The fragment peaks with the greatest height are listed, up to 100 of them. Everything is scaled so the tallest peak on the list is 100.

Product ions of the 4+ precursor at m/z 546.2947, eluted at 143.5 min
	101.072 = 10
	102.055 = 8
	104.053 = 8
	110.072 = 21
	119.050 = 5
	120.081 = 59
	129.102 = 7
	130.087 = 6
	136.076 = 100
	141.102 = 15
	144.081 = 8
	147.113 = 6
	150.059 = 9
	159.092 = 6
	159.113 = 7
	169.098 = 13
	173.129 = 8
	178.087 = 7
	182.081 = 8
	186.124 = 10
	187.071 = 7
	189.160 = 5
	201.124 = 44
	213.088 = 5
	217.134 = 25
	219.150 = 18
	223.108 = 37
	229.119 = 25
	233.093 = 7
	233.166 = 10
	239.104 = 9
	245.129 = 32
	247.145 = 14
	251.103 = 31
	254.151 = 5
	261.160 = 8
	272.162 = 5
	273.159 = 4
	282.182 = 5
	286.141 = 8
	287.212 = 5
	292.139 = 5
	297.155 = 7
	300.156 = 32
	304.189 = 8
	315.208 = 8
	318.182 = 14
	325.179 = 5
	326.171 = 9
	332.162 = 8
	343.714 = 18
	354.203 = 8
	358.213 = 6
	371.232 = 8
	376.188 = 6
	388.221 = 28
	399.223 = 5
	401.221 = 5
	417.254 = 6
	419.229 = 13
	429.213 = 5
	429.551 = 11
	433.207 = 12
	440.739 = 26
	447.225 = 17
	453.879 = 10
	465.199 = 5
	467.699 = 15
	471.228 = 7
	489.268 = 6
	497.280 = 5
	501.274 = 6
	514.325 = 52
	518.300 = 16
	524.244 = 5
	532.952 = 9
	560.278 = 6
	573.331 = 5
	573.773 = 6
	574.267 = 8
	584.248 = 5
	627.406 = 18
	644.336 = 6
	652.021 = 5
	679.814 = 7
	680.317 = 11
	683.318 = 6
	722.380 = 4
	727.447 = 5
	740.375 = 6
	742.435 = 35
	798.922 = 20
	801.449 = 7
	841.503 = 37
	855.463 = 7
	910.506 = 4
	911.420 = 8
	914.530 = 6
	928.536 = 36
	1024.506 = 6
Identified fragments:
- y1, 147.113
- y4, 388.221
- y5, 573.331
- y6++, 343.714
- y7, 801.449
- y7++, 401.221
- y8, 914.530
- y14++, 798.922
- y14+++, 532.952
- y15++, 855.463
- y17+++, 652.021
- y17++++, 489.268
- b2, 229.119
- b3, 326.171
- y1-H2O, 129.102
- y1-NH3, 130.087
- y2-H2O, 186.124
- y3-H2O, 273.159
- b7-H2O, 722.380
- a2, 201.124
- internal-PGH, 292.139
- internal-PFL, 358.213
- internal-PGHYE, 584.248
- internal-PGHYEV, 683.318
- immonium E, 102.055
- immonium H, 110.072
- immonium F, 120.081
- immonium Y, 136.076
Peptide call: VEPFLPGHYEVLDLK[Carbamidomethyl]PSGK (likely)
Precursor neutral mass: 2181.150 Da

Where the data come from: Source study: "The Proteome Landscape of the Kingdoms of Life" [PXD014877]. A survey of the proteomes of about 100 taxonomically diverse organisms from all kingdoms of life (bacteria, archaea, protists, fungi, plants, animals), measured with one standardized workflow using a microstructured chromatography column. Eukaryotic digests were split into 8 high-pH reversed-phase fractions, while prokaryotes were measured as single runs. The data are used to compare proteome composition across species and to train peptide property prediction. Sample conditions: organism: Gallus gallus; fraction: high-pH fraction 7. Protein cleavage by trypsin. MS2 spectra: HCD, acquired on Q Exactive.